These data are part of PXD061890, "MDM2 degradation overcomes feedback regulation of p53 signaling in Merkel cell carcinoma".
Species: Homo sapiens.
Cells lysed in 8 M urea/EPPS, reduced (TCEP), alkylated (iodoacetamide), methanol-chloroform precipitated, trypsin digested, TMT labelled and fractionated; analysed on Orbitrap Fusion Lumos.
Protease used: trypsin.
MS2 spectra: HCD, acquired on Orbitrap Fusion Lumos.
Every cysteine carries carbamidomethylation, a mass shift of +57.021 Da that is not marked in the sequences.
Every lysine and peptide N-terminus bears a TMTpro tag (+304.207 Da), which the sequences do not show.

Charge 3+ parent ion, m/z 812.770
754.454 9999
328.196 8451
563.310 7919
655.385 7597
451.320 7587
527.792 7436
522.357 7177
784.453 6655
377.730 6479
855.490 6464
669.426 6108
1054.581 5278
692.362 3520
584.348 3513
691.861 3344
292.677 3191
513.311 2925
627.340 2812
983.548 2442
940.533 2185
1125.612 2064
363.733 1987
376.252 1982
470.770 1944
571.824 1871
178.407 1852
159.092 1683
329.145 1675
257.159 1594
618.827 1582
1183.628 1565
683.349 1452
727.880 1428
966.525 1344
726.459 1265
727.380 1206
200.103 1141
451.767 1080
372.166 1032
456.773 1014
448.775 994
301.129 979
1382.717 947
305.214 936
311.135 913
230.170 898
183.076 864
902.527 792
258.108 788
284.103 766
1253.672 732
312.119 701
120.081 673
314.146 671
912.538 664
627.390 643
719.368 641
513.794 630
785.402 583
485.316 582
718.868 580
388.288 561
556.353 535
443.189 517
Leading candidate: AHAAVWNAQEAQADFAK
Conf.: high
Modifications: only the fixed ones; Molecular formula: C97[13C]14H168N26[15N]4O31; Calculated monoisotopic mass: 2435.2843 Da; Explained intensity: 91%; Protein: AH receptor-interacting protein (AIP, O00170); Protein positions: 274-290; Taxon: Homo sapiens; Neutral mass: 2435.288 Da; Residues whose order the peaks leave open: none
Peaks accounted for: 451.320 y1, 522.357 y2, 669.426 y3, 784.453 y4, 855.490 y5, 983.548 y6, 1183.628 y8, 376.252 b1, 513.311 b2, 257.159 b2++, 584.348 b3, 292.677 b3++, 655.385 b4, 328.196 b4++, 754.454 b5, 377.730 b5++, 940.533 b6, 470.770 b6++, 1054.581 b7, 527.792 b7++, 1125.612 b8, 563.310 b8++, 1253.672 b9, 627.340 b9++, 1382.717 b10, 691.861 b10++, 727.380 b11++, 966.525 y6-NH3, 618.827 b9-NH3++, 683.349 b10-NH3++, 718.868 b11-NH3++, 485.316 a2, 556.353 a3, 627.390 a4, 726.459 a5, 912.538 a6, 200.103 int. AQ, 258.108 int. QE, 301.129 int. WN, 311.135 int. AQE-H2O, 314.146 int. NAQ, 329.145 int. AQE, 372.166 int. WNA, 443.189 int. NAQE, 120.081 imm(F), 159.092 imm(W), 305.214 tag ion, 692.362 b10++ M+1, 719.368 b11-NH3++ M+1, 727.880 b11++ M+1